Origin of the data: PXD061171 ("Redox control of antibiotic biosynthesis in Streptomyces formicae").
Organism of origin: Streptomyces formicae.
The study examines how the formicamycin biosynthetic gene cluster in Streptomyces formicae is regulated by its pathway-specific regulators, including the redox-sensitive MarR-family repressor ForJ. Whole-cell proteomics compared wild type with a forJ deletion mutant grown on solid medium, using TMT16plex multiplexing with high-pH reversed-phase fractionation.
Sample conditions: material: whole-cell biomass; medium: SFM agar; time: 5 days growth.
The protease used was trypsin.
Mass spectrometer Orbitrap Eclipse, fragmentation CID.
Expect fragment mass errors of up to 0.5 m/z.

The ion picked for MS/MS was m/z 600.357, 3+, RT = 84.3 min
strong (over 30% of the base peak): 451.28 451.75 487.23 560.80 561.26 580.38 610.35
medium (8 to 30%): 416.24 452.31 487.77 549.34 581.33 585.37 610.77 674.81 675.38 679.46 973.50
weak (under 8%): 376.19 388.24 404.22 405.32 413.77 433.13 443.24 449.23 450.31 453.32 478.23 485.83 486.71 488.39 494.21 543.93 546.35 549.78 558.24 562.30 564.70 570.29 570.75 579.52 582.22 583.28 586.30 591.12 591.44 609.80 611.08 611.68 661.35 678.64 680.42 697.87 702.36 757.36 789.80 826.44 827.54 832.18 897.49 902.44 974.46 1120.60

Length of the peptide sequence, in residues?
The peptide has 12 residues.

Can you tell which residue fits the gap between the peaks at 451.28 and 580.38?
Between the peaks lies a gap of 129.10, matching glutamate (E), for which the residue mass is 129.04.

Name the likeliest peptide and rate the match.
- [+304.2071]-VGAAVEAAFVEK[+304.2071], confident

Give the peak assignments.
y1 (451.28); y2 (580.38); y3 (679.46); y4 (826.44); y4++ (413.77); y5++ (449.23); y7++ (549.34); b5 (702.36); b6++ (416.24); b7 (902.44); b7++ (451.75); b8 (973.50); b8++ (487.23); b9 (1120.60); b9++ (560.80); b10++ (610.35); b11++ (674.81); b4-H2O (585.37); a1 (376.19); y2 13C (581.33); b4-H2O 13C (586.30); y3 13C (680.42); y4 13C (827.54); b8 13C (974.46)

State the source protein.
Glutamyl-tRNA(Gln) amidotransferase subunit A (gatA, A0ABY3WLT0), residues 476 to 487.

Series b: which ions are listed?
b5, b6, b7, b8, b9, b10 and b11.

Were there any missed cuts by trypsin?
No, none.

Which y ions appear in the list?
y1, y2, y3, y4, y5 and y7.